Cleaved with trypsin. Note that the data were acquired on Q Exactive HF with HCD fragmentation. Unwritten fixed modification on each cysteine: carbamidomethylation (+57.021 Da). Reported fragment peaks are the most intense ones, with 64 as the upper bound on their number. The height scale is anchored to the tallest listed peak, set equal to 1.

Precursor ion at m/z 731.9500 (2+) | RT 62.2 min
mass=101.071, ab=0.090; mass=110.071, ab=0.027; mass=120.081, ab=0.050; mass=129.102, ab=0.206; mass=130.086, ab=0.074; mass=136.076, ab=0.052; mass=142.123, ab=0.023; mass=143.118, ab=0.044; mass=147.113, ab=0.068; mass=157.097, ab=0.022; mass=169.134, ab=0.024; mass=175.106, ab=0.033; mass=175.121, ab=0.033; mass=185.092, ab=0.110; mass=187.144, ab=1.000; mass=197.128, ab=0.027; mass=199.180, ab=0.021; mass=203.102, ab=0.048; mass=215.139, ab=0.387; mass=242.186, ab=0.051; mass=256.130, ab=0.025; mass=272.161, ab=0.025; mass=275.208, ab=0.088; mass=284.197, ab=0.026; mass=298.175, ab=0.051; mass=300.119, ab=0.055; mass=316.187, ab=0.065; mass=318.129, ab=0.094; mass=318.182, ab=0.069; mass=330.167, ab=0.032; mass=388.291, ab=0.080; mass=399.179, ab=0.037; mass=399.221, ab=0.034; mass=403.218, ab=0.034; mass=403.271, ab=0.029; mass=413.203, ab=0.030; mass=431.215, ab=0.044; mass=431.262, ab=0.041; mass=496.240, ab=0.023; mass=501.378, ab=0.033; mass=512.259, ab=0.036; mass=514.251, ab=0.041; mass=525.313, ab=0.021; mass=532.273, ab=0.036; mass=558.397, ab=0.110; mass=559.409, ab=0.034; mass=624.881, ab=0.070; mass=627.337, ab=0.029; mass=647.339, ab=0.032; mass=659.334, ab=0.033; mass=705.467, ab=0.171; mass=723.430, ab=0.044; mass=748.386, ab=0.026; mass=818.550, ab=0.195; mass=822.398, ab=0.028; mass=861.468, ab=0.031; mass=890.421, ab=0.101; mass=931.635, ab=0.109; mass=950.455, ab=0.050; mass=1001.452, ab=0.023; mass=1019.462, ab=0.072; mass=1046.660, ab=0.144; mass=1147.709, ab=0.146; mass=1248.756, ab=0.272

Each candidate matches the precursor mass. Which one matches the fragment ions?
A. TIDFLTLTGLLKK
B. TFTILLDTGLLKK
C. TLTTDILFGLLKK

C

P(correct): 99%
Labelled peaks: a2 = 187.144 | b2 = 215.139 | y11 = 1248.756 | y1-18 = 129.102 | y7 = 818.550 | y6 = 705.467 | y10 = 1147.709 | y9 = 1046.660 | y5 = 558.397 | internal TT-18 = 185.092 | y8 = 931.635 | internal TTD = 318.129 | y2 = 275.208 | y3 = 388.291 | y1-17 = 130.086 | y11^2+ = 624.881 | internal LFG = 318.182 | y1 = 147.113 | b3 = 316.187 | internal TTD-18 = 300.119 | b3-18 = 298.175 | internal LK = 242.186 | imm. F = 120.081 | internal TT = 203.102 | precursor-17^2+ = 723.430 | internal LTTD = 431.215 | b5-18 = 514.251 | internal ILFG = 431.262 | b4-18 = 399.221 | internal TT-28 = 175.106 | y4 = 501.378 | internal TDI = 330.167 | b6-18 = 627.337 | b2-18 = 197.128 | internal GLL = 284.197